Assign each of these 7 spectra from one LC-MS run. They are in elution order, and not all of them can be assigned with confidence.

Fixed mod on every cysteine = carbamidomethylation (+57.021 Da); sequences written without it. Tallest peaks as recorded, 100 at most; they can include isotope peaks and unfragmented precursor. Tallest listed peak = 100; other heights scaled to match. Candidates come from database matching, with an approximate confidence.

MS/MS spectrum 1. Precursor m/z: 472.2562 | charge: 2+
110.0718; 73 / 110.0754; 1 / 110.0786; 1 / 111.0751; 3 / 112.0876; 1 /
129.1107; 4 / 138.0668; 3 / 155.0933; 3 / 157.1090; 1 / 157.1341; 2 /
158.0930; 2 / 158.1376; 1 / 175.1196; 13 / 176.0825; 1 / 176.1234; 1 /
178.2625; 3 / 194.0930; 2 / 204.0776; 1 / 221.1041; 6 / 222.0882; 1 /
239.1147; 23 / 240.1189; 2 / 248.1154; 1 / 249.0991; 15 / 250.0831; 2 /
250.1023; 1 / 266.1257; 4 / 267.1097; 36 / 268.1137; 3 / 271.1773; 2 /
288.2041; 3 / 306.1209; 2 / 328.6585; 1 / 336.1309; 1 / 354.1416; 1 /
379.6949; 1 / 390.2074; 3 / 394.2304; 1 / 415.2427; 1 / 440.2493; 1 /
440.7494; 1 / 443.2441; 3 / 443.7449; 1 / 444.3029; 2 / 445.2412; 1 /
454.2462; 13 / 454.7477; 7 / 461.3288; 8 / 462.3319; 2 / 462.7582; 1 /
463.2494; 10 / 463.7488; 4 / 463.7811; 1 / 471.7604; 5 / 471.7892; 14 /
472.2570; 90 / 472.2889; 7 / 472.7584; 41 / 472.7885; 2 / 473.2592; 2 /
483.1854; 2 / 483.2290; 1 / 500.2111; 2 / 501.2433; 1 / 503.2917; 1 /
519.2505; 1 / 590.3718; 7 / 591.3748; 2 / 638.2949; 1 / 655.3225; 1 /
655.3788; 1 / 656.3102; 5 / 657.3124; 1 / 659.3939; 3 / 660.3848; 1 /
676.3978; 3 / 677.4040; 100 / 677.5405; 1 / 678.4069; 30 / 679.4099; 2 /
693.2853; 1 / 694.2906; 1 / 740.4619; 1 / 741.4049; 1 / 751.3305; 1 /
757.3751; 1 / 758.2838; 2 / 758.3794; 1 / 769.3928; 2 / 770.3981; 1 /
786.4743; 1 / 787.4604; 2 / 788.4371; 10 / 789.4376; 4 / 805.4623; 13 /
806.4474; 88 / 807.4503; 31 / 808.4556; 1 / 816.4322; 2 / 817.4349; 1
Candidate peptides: {"HEEFLLR": "60%", "something unlisted": "40%"}
Peaks accounted for: [(110.0718, "imm H"), (111.0751, "imm H M+1"), (112.0876, "imm R-NH3"), (157.1090, "y1-H2O"), (158.0930, "y1-NH3"), (175.1196, "y1"), (176.1234, "y1 M+1"), (239.1147, "a2"), (240.1189, "a2 M+1"), (249.0991, "b2-H2O"), (250.1023, "b2-H2O M+1"), (267.1097, "b2"), (268.1137, "b2 M+1"), (271.1773, "y2-NH3"), (288.2041, "y2"), (328.6585, "b5(2+)"), (390.2074, "int. EFL"), (463.2494, "p-H2O(2+)"), (463.7488, "p-H2O(2+) M+1"), (472.2570, "p(2+)"), (472.7584, "p(2+) M+1"), (473.2592, "p(2+) M+2"), (503.2917, "int. EFLL"), (519.2505, "int. EEFL"), (638.2949, "b5-H2O"), (656.3102, "b5"), (657.3124, "b5 M+1"), (659.3939, "y5-H2O"), (660.3848, "y5-NH3"), (677.4040, "y5"), (678.4069, "y5 M+1"), (679.4099, "y5 M+2"), (769.3928, "b6"), (770.3981, "b6 M+1"), (788.4371, "y6-H2O"), (789.4376, "y6-H2O M+1"), (806.4474, "y6"), (807.4503, "y6 M+1"), (808.4556, "y6 M+2")]

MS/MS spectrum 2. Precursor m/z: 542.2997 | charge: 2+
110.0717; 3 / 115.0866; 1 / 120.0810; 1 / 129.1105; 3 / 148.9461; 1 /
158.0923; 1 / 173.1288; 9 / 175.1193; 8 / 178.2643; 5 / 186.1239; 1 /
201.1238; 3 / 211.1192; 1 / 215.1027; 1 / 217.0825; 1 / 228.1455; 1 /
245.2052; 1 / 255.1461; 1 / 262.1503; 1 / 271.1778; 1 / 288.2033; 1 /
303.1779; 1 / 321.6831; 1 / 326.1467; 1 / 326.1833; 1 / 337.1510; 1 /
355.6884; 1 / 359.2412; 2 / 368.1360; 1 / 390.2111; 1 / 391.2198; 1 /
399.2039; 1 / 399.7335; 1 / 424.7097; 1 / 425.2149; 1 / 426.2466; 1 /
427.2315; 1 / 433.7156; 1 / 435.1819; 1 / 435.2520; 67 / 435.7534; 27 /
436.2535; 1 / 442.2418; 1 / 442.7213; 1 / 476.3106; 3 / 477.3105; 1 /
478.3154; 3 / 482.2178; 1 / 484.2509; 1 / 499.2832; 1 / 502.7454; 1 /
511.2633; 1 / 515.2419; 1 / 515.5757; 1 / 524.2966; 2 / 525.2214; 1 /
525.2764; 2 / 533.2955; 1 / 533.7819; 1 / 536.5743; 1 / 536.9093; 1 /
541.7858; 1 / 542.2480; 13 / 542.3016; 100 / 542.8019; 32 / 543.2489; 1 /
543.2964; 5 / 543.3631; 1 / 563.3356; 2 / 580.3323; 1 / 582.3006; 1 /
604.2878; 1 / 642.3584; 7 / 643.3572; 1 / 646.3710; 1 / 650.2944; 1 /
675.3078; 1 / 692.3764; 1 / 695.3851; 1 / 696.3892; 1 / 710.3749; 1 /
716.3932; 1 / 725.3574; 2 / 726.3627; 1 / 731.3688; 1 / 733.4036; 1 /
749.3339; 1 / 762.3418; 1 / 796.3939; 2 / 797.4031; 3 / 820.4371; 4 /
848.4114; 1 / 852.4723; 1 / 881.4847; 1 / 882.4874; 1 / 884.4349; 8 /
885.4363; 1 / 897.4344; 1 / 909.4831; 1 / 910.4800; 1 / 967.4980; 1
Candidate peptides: {"VDARPGEAIR": "70%", "something unlisted": "30%"}
Peaks accounted for: [(158.0923, "y1-NH3"), (175.1193, "y1"), (215.1027, "b2"), (228.1455, "int. AR"), (271.1778, "y2-NH3"), (288.2033, "y2"), (321.6831, "y6(2+)"), (359.2412, "y3"), (391.2198, "y7-NH3(2+)"), (399.7335, "y7(2+)"), (426.2466, "y8-H2O(2+)"), (435.2520, "y8(2+)"), (435.7534, "y8(2+) M+1"), (436.2535, "y8(2+) M+2"), (442.2418, "b4"), (484.2509, "y9-NH3(2+)"), (533.2955, "p-H2O(2+)"), (533.7819, "p-NH3(2+)"), (542.3016, "p(2+)"), (542.8019, "p(2+) M+1"), (642.3584, "y6"), (643.3572, "y6 M+1"), (725.3574, "b7"), (726.3627, "b7 M+1"), (796.3939, "b8"), (852.4723, "y8-NH3"), (881.4847, "a9"), (882.4874, "a9 M+1"), (909.4831, "b9"), (910.4800, "b9 M+1"), (967.4980, "y9-NH3")]

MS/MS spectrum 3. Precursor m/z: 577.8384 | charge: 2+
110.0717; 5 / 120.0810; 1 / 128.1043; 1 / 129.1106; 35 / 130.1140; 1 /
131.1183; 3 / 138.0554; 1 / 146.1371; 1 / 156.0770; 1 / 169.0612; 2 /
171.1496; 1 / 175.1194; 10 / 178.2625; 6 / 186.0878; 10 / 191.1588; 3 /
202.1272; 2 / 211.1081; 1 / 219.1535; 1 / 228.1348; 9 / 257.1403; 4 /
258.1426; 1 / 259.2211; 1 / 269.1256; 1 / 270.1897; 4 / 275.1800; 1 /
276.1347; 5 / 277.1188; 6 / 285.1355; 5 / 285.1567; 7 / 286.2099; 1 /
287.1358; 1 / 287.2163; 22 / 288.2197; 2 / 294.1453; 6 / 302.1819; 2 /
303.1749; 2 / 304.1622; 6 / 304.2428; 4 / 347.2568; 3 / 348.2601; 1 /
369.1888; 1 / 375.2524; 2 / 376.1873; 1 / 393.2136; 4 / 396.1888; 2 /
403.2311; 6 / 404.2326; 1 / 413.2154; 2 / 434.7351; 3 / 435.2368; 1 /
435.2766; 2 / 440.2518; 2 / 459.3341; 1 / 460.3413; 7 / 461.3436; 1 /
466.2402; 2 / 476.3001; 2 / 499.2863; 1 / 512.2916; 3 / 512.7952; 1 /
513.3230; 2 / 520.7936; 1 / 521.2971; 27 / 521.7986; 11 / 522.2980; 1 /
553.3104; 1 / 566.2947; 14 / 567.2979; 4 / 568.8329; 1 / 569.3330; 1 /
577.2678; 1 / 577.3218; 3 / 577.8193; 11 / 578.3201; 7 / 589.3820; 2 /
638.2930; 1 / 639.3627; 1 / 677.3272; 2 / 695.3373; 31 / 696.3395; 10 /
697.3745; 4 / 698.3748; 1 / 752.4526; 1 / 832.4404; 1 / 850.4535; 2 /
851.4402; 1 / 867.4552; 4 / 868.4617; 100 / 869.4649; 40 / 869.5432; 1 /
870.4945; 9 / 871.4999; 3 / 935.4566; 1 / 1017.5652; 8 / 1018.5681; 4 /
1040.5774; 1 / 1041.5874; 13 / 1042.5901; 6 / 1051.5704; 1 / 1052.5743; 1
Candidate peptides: {"GQVTIPRDLR": "45%", "something unlisted": "55%"}
Peaks accounted for: [(169.0612, "b2-NH3"), (175.1194, "y1"), (186.0878, "b2"), (285.1567, "b3"), (403.2311, "y3"), (404.2326, "y3 M+1"), (499.2863, "b5"), (568.8329, "p-H2O(2+)"), (569.3330, "p-H2O(2+) M+1"), (639.3627, "y5-NH3")]

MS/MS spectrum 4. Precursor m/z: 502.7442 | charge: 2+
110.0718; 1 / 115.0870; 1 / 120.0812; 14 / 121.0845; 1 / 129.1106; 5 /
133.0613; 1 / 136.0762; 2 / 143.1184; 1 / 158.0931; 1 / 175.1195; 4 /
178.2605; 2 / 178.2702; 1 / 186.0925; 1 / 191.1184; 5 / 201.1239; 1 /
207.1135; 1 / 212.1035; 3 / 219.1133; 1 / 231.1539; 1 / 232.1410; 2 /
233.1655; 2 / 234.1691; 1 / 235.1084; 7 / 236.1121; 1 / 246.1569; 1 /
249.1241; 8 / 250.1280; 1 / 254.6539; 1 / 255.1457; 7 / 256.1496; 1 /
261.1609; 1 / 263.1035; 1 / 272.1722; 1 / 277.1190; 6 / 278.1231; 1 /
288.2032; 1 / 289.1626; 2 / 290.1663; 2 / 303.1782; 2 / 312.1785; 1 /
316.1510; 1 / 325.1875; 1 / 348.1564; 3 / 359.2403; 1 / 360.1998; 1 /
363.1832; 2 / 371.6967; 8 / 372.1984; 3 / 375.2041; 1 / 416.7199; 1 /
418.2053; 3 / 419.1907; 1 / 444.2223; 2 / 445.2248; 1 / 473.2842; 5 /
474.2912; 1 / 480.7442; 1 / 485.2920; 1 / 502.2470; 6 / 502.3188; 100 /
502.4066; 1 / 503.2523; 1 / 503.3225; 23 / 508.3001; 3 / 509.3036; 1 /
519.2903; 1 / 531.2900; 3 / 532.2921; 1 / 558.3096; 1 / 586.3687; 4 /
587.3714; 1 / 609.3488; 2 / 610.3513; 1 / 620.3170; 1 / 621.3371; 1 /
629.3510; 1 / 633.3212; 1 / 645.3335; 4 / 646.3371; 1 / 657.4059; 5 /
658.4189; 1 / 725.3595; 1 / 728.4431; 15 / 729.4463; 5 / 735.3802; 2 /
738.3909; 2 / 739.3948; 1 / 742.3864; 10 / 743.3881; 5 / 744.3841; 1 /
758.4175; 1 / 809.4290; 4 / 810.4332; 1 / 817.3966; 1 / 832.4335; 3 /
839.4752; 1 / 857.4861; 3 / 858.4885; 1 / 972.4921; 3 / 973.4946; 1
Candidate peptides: {"DFPNIDAGR": "99%"}
Elemental formula: C43H65N13O15; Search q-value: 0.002; Order taken from the database: D1-F2
Peaks accounted for: [(120.0812, "imm F"), (121.0845, "imm F M+1"), (158.0931, "y1-NH3"), (175.1195, "y1"), (232.1410, "y2"), (235.1084, "a2"), (236.1121, "a2 M+1"), (263.1035, "b2"), (303.1782, "y3"), (325.1875, "int. PNI"), (363.1832, "y7-NH3(2+)"), (371.6967, "y7(2+)"), (372.1984, "y7(2+) M+1"), (418.2053, "y4"), (531.2900, "y5"), (532.2921, "y5 M+1"), (645.3335, "y6"), (646.3371, "y6 M+1"), (725.3595, "y7-NH3"), (742.3864, "y7"), (743.3881, "y7 M+1")]
Likely also present: FEAAILNAR, 2+, precursor 502.78. Ions: y2 246.1569, b2 277.1190, b3 348.1564, y3 360.1998, b4 419.1907, y4 473.2842, y5 586.3687, y6 657.4059, y7 728.4431, y8 857.4861

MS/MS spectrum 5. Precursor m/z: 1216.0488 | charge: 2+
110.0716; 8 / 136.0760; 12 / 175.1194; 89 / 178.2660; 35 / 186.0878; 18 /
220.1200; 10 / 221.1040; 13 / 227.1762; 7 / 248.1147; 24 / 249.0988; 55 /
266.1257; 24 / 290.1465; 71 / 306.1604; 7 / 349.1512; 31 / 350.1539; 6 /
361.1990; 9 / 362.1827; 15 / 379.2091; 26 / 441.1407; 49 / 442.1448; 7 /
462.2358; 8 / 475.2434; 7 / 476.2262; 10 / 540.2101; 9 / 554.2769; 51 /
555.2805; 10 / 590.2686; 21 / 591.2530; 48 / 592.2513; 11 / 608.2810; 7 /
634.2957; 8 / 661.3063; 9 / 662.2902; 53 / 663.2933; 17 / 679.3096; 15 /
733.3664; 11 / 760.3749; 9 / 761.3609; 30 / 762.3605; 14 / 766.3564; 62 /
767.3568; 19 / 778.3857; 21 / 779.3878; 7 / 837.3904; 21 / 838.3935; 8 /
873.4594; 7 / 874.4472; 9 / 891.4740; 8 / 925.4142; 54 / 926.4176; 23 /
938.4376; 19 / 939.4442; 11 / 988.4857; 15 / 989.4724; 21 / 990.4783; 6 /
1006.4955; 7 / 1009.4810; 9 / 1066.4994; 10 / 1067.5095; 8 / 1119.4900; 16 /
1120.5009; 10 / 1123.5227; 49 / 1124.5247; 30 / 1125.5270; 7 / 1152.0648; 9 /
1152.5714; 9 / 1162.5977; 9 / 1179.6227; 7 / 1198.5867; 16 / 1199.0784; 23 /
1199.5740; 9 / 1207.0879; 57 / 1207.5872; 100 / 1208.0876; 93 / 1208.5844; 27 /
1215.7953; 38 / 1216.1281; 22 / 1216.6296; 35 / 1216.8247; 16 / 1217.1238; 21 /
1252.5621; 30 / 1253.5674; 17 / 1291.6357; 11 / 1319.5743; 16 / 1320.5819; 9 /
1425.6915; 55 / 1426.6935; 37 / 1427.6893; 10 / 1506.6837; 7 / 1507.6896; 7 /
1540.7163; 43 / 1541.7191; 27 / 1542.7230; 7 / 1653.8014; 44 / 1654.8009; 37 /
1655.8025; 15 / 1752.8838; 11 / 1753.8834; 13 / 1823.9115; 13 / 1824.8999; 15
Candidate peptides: unknown

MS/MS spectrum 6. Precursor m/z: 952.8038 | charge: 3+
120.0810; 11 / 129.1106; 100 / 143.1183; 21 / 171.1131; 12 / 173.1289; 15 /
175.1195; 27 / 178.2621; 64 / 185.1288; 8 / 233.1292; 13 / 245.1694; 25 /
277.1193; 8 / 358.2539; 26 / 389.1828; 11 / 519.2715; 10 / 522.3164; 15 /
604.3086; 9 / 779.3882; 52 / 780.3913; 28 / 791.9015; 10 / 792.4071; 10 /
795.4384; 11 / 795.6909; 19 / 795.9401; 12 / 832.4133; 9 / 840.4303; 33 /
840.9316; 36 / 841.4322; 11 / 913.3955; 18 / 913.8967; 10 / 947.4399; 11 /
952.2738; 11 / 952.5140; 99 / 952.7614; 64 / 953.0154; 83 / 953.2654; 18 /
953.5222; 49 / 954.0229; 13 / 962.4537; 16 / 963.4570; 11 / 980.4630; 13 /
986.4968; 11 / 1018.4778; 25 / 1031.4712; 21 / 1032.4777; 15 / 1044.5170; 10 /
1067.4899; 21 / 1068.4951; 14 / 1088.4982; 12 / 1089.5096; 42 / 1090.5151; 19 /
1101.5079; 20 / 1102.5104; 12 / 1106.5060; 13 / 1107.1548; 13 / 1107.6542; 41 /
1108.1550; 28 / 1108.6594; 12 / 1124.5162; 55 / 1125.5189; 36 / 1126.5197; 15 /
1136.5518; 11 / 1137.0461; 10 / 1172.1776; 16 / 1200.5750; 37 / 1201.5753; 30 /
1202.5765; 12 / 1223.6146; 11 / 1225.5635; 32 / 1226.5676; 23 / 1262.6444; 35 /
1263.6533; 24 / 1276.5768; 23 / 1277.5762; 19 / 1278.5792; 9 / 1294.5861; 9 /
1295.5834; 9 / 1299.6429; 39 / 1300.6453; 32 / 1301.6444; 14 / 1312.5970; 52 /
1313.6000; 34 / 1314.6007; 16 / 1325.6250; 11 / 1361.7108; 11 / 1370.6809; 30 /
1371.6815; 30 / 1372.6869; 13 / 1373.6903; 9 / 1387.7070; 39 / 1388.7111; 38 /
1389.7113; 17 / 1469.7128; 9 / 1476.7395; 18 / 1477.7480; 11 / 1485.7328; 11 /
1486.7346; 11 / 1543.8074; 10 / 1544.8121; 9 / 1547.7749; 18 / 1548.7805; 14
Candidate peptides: unknown

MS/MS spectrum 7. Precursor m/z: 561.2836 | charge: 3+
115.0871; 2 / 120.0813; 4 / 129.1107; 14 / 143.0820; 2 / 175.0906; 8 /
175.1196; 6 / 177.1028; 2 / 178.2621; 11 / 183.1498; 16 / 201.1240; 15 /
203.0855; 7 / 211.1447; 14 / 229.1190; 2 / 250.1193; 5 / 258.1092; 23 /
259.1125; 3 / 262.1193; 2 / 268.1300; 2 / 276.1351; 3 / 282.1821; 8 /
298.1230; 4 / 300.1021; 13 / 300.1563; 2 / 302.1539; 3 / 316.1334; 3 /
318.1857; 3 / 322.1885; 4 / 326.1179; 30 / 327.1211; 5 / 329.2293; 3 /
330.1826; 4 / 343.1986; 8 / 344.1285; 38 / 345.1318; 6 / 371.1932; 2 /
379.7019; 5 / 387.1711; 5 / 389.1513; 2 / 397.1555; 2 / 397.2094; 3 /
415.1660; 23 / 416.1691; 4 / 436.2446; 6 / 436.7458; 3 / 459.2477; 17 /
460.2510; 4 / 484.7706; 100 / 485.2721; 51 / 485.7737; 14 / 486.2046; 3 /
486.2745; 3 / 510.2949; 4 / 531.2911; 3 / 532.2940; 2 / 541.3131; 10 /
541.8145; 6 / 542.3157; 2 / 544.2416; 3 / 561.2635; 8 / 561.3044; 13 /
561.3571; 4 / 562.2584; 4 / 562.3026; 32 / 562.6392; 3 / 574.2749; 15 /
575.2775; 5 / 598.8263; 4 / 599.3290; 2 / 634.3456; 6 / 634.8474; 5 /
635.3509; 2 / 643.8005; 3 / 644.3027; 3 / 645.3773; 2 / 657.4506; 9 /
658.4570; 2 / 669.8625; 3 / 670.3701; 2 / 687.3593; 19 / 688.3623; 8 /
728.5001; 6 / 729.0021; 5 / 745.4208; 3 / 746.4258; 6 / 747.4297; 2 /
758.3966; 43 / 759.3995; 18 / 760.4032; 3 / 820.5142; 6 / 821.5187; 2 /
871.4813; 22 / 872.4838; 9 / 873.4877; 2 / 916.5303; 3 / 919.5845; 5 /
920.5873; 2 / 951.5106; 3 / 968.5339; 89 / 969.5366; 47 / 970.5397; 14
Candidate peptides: unassigned

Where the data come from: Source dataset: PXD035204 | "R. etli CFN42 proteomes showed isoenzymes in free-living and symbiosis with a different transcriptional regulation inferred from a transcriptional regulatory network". Sample from Rhizobium etli CFN 42. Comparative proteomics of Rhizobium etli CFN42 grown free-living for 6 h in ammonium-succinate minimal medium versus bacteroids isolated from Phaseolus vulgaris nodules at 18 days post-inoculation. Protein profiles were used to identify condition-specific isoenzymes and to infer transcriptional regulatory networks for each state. The sample: strain: CFN42; material: free-living cells; setting: free-living culture; time: 6 h growth; medium: minimal medium with ammonium chloride and succinate. The peptides come from proteins digested with trypsin. Spectra were acquired by HCD fragmentation; the instrument was LTQ.